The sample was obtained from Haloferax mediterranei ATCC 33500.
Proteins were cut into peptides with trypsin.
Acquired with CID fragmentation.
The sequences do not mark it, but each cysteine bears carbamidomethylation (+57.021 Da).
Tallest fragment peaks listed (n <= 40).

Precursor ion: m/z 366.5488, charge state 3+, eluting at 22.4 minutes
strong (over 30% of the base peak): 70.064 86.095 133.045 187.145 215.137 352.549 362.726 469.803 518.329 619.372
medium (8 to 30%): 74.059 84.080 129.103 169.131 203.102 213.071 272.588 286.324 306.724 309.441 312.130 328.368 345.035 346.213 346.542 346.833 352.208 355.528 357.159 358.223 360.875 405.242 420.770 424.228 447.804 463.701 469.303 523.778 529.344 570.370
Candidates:
1. CPVK(carb)IRPGK | 65%
2. CPVKIRPGK(carb) | 25%
Precursor neutral mass: 1096.625 Da
Labelled peaks, taking the likeliest candidate: {"70.064": "immonium P", "74.059": "y1²⁺", "84.080": "immonium K-NH3", "86.095": "immonium L/I", "129.103": "y1-H2O", "133.045": "a1", "357.159": "b3", "360.875": "p-NH3³⁺", "362.726": "y6-NH3²⁺", "420.770": "y7²⁺", "469.303": "y8²⁺", "570.370": "y5"}